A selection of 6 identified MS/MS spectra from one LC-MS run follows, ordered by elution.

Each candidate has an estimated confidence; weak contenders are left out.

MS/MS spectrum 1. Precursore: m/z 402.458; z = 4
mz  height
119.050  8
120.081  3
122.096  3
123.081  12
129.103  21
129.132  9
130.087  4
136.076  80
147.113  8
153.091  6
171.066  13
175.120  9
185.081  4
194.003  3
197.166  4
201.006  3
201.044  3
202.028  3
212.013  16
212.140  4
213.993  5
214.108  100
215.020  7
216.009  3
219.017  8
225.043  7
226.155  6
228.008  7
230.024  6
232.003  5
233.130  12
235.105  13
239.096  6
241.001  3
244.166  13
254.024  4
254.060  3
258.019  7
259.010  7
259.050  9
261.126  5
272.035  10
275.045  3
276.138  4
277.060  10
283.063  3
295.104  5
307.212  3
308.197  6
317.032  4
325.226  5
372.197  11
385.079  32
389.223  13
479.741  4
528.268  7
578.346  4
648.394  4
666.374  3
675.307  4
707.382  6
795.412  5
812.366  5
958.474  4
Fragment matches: Imm-Y (136.076); y1-H2O (129.103); b3 (389.223); y2 (244.166); b3-NH3 (372.197); y1 (147.113); y8^2 (528.268); y2-H2O (226.155); b3-CH4SO (325.226); internal-PYEERH (812.366); y6 (795.412); y1-NH3 (130.087); y7 (958.474); y7^2 (479.741); b2 (276.138); internal-PYEER (675.307); b2-CH4SO (212.140); y5 (666.374)
Sequence: KM(+15.99)LYPYEERHPK (99%)

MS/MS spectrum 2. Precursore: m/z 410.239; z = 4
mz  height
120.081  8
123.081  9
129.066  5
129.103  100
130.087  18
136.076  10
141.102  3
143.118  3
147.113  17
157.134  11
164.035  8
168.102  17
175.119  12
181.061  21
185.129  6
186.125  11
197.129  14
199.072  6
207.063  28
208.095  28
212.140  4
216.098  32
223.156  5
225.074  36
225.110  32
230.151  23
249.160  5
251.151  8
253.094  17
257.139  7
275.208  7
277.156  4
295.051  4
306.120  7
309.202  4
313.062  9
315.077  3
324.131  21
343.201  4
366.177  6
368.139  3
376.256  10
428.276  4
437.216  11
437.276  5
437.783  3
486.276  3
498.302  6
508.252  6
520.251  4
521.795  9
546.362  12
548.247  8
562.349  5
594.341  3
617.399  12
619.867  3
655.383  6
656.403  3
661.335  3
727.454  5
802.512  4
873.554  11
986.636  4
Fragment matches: y1-H2O (129.103); b2 (216.098); internal-ADH (324.131); y1-NH3 (130.087); y1 (147.113); y5 (546.362); y6 (617.399); y9 (873.554); internal-IADH (437.216); y3 (376.256); y2 (275.208); b2-NH3 (199.072); y13^2 (655.383); internal-DHL (366.177); y9^2 (437.276); y11^2 (562.349); y8 (802.512); y10 (986.636); y9-H2O^2 (428.276); y6^2 (309.202); y12^2 (619.867)
Sequence: SQIADHLAGKAGITKK (99%)

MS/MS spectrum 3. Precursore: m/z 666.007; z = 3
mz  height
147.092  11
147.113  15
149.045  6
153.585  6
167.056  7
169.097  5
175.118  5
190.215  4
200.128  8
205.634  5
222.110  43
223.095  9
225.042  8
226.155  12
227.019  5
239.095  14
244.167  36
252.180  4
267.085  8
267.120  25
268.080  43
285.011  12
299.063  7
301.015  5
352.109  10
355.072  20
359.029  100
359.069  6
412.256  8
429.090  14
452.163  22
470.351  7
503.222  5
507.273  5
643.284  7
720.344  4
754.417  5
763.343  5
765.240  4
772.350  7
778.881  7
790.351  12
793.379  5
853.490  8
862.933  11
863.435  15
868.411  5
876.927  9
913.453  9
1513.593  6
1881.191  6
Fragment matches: y2 (244.167); y1 (147.113); y2-H2O (226.155); b6 (790.351); b16^2 (876.927); y8 (853.490); y4 (412.256); b5 (643.284); b16-NH3^2 (868.411); y7 (754.417)
Sequence: EQNRDFPAGQVGREPAPK (90%)

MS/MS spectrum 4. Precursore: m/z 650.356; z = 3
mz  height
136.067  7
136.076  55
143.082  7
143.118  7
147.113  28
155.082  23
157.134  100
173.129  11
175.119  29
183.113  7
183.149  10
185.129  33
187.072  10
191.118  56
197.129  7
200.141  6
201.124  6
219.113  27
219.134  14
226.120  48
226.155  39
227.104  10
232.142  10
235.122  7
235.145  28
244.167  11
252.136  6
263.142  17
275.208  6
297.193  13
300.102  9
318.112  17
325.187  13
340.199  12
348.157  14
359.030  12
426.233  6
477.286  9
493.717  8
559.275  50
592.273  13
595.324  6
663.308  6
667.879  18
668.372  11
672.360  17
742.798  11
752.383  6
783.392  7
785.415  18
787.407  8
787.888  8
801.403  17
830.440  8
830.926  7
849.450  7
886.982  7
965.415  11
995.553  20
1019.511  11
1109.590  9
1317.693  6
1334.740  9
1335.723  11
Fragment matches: a2 (157.134); b2 (185.129); y1 (147.113); y9 (995.553); y12^2 (667.879); y7 (785.415); internal-EGM (318.112); internal-NPL (325.187); internal-PKN (340.199); b13 (1335.723); y10 (1109.590); internal-EGM-H2O (300.102); y12 (1334.740); y4 (477.286); b13-H2O (1317.693); y2 (275.208)
Sequence: AIEGMLPKNPLGNHMAKK (99%)

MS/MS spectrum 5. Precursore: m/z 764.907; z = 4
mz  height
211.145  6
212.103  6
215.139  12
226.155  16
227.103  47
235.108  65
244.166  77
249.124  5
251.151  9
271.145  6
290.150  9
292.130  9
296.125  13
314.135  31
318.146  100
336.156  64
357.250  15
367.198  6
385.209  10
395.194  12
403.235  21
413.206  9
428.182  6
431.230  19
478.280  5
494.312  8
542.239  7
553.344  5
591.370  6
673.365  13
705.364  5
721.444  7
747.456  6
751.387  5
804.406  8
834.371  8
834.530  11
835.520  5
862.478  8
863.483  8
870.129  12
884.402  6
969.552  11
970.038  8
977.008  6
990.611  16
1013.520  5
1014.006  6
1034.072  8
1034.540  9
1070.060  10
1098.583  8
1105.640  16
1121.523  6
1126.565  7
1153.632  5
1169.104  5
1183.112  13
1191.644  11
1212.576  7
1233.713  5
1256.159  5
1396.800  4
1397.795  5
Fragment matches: b3-H2O (318.146); y2 (244.166); b2 (235.108); b3 (336.156); internal-PE (227.103); internal-PES (314.135); b4-H2O (431.230); y10 (1105.640); y2-H2O (226.155); y9 (990.611); y3 (357.250); internal-PES-H2O (296.125); y24^3 (870.129); internal-TL (215.139); y7 (834.530); y18^2 (969.552); y22^2 (1191.644); internal-DGVL (385.209); internal-PESV (413.206); internal-LH (251.151); y20^2 (1098.583); y4 (494.312); y19^2 (1034.072); y6 (721.444); internal-LP (211.145); internal-FT (249.124); internal-LNLH (478.280); y23^2 (1256.159); y12 M+1 (1397.795); y12 (1396.800)
Sequence: SFTLPESVEEGGVKAEYKDGVLNLHLPK (99%)

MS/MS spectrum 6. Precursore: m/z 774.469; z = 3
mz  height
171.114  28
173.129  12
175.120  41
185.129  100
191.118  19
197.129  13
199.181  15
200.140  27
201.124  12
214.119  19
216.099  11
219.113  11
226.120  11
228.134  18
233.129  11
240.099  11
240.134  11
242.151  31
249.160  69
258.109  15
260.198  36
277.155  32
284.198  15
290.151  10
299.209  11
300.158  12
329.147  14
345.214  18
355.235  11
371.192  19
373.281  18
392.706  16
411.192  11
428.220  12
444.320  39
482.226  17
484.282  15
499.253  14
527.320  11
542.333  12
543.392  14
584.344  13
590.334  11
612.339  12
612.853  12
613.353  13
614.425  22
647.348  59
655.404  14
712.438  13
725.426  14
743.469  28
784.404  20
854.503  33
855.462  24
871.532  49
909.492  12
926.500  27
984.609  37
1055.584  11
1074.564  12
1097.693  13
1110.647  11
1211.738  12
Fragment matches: b2 (185.129); y8 (871.532); y4 (444.320); y9 (984.609); y2 (260.198); y8-NH3 (854.503); internal-AVA (242.151); y7 (743.469); y6 (614.425); internal-LQE (371.192); y3 (373.281); internal-LLQE (484.282); b3 (284.198); internal-QEA (329.147); y5 (543.392); b6 (584.344); b7 (712.438); b12^2 M+1 (613.353); y10 (1097.693); internal-IEG (300.158); b12^2 (612.853); y11 (1211.738); b11 (1110.647); internal-AVK (299.209); b5 (527.320); internal-LLQ (355.235)
Sequence: IAVKDGKIEGVNLLQEAVAILK (99%)

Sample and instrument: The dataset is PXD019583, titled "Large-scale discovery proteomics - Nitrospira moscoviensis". The sample was obtained from Nitrospira moscoviensis. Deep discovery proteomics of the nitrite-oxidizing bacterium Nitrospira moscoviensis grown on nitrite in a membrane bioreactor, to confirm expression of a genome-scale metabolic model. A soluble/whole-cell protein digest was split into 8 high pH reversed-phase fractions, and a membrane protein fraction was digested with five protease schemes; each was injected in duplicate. The peptides come from proteins digested with trypsin. Instrument for these spectra: Q Exactive.